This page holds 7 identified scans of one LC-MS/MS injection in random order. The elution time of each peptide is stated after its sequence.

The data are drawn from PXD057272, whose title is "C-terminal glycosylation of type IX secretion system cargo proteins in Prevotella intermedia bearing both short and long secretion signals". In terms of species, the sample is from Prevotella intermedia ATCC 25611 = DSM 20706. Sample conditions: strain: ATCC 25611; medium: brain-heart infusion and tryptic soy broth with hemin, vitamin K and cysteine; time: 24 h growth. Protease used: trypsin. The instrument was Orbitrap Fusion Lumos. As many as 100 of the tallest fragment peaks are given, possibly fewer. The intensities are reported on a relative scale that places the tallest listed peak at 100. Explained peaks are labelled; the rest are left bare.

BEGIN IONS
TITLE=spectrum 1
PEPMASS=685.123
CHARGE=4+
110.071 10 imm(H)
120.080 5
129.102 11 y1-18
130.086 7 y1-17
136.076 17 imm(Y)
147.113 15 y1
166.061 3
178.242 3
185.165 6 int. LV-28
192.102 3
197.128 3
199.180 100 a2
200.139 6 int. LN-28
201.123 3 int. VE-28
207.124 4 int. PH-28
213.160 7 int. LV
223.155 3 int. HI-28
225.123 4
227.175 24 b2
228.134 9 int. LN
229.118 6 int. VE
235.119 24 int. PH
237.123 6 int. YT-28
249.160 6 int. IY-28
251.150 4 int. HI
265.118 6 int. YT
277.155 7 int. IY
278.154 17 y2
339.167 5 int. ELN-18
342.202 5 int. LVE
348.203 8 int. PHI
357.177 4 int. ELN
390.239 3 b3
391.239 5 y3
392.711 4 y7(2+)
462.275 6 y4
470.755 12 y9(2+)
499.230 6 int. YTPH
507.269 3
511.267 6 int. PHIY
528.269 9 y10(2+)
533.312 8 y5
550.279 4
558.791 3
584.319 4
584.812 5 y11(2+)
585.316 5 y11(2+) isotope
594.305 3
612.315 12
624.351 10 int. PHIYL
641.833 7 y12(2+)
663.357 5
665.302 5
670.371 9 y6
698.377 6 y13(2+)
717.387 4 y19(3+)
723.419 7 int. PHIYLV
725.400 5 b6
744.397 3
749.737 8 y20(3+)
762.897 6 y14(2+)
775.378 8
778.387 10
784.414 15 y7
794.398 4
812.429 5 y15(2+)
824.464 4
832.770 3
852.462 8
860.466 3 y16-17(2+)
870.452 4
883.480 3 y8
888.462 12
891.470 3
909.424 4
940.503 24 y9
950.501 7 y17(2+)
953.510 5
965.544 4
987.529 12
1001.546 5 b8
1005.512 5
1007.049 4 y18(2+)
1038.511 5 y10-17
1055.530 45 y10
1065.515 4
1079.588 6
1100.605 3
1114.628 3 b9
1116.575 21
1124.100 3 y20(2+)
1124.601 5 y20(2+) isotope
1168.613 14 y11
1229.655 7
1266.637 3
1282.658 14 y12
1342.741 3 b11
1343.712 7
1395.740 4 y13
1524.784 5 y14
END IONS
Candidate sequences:
1. LIYTPHIYLVELNIDGVNHAAIMK, 99%
tR = 48.0 min

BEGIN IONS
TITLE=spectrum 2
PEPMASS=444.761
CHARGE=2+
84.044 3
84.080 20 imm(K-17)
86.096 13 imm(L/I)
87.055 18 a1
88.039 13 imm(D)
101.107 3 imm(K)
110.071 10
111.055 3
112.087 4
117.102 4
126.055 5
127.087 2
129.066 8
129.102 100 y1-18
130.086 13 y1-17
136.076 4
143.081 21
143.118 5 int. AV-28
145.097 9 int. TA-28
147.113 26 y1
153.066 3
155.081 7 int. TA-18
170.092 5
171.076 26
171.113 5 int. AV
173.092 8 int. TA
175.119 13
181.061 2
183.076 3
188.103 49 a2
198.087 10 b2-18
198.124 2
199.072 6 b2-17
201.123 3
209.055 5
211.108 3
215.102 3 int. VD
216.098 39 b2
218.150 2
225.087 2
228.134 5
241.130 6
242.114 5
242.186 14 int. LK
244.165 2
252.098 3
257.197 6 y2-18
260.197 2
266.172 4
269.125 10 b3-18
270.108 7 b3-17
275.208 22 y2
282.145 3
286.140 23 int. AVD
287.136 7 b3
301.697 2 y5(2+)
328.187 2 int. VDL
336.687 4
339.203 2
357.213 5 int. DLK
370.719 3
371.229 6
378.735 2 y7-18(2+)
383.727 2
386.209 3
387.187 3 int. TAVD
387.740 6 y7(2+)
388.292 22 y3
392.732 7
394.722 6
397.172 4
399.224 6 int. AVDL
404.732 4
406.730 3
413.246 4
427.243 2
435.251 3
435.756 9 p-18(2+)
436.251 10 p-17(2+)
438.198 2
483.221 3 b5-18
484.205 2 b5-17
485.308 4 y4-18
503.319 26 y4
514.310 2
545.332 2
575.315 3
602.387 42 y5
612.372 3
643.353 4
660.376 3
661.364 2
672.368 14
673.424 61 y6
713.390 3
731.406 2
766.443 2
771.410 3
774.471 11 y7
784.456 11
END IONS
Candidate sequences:
1. NTAVDLKK, 99%
tR = 18.0 min

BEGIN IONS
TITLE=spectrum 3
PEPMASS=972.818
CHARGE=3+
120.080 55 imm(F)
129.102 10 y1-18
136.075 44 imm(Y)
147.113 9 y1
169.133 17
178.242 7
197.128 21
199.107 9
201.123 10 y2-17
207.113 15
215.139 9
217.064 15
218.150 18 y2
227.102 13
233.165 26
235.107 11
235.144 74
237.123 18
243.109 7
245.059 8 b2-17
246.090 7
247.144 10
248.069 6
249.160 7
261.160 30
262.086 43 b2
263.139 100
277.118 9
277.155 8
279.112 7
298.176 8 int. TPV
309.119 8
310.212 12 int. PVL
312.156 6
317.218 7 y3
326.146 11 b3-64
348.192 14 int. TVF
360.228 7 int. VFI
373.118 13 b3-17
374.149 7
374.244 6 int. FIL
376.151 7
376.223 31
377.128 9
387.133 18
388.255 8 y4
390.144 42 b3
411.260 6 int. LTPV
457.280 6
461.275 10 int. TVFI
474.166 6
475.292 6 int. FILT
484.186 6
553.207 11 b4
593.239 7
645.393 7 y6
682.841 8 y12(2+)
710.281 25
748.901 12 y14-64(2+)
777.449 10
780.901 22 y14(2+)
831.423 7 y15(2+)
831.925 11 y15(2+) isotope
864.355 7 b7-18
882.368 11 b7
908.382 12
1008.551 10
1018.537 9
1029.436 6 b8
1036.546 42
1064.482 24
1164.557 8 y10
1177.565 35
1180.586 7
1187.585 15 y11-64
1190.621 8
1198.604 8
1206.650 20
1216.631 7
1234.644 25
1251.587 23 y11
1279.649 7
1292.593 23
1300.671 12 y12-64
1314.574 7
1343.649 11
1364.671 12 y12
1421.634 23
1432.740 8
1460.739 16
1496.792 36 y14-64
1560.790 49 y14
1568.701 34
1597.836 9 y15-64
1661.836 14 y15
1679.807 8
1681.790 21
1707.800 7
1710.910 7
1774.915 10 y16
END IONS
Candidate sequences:
1. M[+15.9949]NQYETVFILTPVLSDEQM[+15.9949]KEAVAK, 99%
tR = 49.9 min

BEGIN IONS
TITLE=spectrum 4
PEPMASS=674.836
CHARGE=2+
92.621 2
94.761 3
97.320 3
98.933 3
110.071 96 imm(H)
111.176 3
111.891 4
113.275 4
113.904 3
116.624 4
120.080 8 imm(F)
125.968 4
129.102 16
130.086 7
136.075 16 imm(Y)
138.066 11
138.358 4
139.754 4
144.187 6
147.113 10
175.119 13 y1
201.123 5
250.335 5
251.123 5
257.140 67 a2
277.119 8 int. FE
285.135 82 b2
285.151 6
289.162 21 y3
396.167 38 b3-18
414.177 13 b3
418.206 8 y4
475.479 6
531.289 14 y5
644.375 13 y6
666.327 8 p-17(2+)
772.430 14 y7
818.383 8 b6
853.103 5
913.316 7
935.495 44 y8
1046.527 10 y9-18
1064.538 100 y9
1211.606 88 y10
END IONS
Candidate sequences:
1. HFEYQLLEGGR, 99%
tR = 34.1 min

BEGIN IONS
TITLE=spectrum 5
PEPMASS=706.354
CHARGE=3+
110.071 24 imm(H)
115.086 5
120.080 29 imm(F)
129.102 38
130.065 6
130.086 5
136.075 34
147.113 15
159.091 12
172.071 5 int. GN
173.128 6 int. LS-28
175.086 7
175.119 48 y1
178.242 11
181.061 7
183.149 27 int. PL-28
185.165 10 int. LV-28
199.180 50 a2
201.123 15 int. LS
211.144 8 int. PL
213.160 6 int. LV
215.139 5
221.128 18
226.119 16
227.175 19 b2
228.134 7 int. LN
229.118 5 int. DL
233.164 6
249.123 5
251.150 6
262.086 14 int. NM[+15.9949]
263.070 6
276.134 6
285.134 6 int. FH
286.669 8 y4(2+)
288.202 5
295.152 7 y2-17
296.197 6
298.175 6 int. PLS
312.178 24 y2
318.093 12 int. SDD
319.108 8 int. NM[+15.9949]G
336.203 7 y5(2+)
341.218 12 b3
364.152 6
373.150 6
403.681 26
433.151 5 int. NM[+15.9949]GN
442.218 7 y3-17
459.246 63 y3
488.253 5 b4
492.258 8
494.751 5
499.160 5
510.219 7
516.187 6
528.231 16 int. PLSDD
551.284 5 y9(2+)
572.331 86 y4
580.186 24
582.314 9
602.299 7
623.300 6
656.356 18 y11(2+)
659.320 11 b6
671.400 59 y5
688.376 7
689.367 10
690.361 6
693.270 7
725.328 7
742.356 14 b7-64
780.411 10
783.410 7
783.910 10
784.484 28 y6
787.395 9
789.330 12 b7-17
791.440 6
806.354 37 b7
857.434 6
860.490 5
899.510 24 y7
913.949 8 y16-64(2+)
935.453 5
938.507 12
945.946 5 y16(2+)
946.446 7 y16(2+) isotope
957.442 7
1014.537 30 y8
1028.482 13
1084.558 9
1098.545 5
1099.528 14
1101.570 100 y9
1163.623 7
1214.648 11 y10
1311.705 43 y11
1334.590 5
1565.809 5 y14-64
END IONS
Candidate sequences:
1. LLNM[+15.9949]GNM[+15.9949]PLSDDLVIFHR, 99%
tR = 44.8 min

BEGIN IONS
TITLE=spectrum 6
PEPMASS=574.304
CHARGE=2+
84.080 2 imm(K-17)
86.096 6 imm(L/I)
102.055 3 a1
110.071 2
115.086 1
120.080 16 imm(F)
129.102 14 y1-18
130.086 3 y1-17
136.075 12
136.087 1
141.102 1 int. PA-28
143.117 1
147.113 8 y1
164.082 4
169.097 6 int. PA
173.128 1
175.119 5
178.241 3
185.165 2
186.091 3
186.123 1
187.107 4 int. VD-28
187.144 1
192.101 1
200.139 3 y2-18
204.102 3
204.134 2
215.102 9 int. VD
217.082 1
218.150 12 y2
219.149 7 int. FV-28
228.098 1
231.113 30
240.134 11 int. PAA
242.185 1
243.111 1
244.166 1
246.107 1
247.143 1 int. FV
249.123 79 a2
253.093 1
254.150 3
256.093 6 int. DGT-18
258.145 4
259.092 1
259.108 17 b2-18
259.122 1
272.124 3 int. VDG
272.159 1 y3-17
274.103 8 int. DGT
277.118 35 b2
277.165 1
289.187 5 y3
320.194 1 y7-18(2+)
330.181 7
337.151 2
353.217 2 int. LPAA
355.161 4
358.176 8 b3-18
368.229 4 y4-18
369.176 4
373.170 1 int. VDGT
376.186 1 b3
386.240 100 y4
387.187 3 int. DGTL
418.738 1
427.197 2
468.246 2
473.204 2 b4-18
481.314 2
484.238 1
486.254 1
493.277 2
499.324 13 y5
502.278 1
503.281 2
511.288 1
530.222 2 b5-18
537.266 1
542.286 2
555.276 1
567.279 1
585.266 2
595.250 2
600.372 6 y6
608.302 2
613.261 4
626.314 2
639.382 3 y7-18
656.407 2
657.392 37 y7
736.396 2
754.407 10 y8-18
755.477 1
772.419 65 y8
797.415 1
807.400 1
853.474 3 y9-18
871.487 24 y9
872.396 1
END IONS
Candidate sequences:
1. EFVDGTLPAAK, 99%
tR = 33.8 min

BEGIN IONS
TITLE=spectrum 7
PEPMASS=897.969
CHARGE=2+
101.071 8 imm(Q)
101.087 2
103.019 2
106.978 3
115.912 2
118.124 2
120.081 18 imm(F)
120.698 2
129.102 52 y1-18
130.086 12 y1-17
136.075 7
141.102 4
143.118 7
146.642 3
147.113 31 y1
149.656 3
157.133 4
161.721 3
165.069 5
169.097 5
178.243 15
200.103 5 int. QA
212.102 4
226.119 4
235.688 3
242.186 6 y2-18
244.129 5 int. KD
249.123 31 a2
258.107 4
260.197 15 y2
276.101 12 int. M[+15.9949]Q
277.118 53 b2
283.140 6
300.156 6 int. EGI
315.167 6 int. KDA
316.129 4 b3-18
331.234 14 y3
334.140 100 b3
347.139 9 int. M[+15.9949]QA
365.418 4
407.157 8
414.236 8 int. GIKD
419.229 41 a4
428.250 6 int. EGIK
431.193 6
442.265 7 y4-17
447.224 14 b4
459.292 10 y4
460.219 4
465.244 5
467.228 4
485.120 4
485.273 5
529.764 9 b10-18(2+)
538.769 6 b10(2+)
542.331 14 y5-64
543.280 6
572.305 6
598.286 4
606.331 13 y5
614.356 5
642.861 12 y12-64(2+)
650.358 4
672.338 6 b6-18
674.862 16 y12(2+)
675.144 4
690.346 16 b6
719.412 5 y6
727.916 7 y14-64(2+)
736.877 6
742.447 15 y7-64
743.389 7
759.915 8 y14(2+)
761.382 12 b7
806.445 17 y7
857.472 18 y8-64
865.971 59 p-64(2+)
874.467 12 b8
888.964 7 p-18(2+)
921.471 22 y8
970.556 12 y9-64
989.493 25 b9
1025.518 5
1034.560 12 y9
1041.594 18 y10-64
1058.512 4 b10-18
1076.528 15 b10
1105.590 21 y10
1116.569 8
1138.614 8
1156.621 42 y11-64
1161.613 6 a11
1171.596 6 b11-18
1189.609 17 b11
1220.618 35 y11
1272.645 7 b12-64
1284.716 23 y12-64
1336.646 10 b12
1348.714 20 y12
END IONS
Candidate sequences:
1. FEGIKDALDSIM[+15.9949]QAIK, 99%
tR = 50.4 min